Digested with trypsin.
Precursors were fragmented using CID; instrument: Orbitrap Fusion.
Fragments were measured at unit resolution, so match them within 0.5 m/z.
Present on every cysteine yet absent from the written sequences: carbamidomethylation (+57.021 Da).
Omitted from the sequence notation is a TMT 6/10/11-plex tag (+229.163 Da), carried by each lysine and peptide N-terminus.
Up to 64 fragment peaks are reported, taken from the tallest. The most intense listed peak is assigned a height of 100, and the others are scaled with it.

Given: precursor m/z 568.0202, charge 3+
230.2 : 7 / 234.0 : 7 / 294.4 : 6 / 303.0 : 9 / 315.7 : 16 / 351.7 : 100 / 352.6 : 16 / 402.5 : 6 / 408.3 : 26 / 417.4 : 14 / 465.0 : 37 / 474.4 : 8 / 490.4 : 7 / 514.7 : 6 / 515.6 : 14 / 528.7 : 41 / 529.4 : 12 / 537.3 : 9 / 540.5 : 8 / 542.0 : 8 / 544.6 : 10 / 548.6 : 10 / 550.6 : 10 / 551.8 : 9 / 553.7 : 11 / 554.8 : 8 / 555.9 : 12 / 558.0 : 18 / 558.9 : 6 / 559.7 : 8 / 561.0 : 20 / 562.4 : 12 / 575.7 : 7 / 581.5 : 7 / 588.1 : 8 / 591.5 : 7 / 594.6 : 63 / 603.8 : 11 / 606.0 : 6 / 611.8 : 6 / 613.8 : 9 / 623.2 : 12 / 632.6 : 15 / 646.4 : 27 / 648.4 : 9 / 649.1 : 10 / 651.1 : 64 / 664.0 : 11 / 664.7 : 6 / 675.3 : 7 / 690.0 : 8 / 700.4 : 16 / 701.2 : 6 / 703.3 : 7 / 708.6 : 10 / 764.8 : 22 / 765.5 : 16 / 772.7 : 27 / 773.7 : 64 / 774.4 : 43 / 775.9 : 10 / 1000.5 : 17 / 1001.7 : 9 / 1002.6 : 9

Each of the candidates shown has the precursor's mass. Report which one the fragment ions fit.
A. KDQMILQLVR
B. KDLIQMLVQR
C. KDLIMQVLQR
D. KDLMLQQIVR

KDLIQMLVQR, labeled B. The counts of b and y ions that match are 7 for A, 16 for B, 12 for C and 8 for D.

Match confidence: 99%
What each peak is: b1²⁺ (294.4); b2²⁺ (351.7); b3²⁺ (408.3); b4²⁺ (465.0); y4 (515.6); b5²⁺ (528.7); prec-H2O³⁺ (562.4); b6²⁺ (594.6); y5 (646.4); b7²⁺ (651.1); b8²⁺ (700.4); b9²⁺ (764.8); y8 (1000.5); y8 isotope (1001.7)